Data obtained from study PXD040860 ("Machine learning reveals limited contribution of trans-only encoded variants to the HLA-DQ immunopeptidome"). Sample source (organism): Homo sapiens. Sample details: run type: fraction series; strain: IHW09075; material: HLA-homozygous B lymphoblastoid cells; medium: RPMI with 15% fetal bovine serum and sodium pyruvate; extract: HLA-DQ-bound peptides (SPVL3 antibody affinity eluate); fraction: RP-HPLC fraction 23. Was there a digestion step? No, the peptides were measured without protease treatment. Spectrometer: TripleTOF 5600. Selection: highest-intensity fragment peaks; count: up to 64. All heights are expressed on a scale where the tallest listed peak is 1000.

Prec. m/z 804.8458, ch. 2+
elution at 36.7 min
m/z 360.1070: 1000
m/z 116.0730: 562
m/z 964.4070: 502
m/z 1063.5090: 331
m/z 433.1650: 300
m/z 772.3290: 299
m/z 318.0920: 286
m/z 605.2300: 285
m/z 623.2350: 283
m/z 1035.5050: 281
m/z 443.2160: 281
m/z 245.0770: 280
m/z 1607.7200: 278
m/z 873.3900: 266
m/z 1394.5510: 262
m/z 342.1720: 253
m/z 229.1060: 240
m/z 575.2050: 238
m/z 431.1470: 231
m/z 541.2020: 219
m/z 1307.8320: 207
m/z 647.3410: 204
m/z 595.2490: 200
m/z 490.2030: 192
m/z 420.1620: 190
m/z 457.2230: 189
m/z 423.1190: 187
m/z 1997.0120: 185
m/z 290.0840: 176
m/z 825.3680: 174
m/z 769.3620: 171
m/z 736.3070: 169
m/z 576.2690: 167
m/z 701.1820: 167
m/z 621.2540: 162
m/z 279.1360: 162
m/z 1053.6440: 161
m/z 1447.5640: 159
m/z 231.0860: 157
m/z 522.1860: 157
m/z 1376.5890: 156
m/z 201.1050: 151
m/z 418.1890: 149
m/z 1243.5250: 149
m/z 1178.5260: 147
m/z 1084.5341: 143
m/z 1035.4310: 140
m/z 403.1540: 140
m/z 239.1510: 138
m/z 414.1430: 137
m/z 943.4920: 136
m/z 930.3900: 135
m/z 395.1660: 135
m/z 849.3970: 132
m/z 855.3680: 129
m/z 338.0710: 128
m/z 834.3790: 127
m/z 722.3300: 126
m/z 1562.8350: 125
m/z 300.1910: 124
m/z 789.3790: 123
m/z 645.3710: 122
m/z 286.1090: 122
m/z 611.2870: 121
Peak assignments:
y1: 116.07
b2: 245.08
int SDD: 318.09
b3: 360.11
a4: 403.15
b4: 431.15
y7: 736.31
b7: 772.33
b8-H2O: 855.37
b8: 873.39
b9: 930.39
y10-H2O: 1063.51
y11: 1178.53
b13-H2O: 1376.59
b13: 1394.55
Call: DEDAPMITGFSDDVP
Match confidence: 99%
Modifications: none; Monoisotopic mass: 1607.6661 Da; Precursor error: +6.8 ppm; Neutral mass: 1607.677 Da; Order not shown by the fragments: D1-E2, P5-I7, F10-D13